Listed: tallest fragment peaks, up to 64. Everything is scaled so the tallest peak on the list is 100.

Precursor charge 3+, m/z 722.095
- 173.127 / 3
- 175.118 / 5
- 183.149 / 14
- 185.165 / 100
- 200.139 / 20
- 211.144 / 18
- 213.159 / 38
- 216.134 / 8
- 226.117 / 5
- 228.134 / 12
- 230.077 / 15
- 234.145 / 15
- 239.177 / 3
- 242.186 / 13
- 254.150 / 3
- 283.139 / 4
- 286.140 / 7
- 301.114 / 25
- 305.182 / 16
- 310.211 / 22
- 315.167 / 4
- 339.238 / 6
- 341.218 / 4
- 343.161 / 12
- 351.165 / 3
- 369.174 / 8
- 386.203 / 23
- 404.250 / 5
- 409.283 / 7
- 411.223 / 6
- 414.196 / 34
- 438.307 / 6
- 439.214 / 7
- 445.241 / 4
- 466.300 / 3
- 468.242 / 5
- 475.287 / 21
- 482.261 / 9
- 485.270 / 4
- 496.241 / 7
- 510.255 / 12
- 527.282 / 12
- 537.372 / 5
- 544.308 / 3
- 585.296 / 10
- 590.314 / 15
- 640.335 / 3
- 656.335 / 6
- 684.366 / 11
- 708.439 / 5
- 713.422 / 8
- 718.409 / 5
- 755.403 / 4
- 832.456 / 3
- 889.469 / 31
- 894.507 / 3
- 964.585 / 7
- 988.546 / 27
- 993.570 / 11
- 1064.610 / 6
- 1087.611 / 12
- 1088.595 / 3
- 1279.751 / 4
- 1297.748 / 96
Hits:
#1 LVADNILKPIVVGNKDAVASK - near certain, 99%
PTMs: none
Calculated monoisotopic mass: 2163.2627 Da
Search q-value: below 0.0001
From protein: Phosphate acetyltransferase (pta, A0A0B6AW92)
Species: Priestia megaterium
Peaks accounted for: {"183.149": "PI-28 internal", "185.165": "a2", "200.139": "NI-28 internal", "211.144": "PI internal", "213.159": "b2", "216.134": "y2-18", "228.134": "NI internal", "230.077": "DN internal", "234.145": "y2", "242.186": "LK internal", "286.140": "VAD internal", "301.114": "ADN internal", "305.182": "y3", "310.211": "PIV internal", "315.167": "KDA internal", "339.238": "LKP internal", "341.218": "NIL internal", "343.161": "DNI internal", "404.250": "y4", "409.283": "PIVV internal", "414.196": "ADNI internal", "438.307": "KPIV internal", "445.241": "y9(2+)", "466.300": "PIVVG internal", "475.287": "y5", "496.241": "b5-17", "544.308": "y11(2+)", "590.314": "y6", "713.422": "y14(2+)", "718.409": "y7", "832.456": "y8", "889.469": "y9", "964.585": "b9", "988.546": "y10", "1087.611": "y11", "1297.748": "y13"}

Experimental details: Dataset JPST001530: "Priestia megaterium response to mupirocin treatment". The sample under study is from Priestia megaterium NBRC 15308 = ATCC 14581. The digesting enzyme was trypsin. Data acquired on Q Exactive.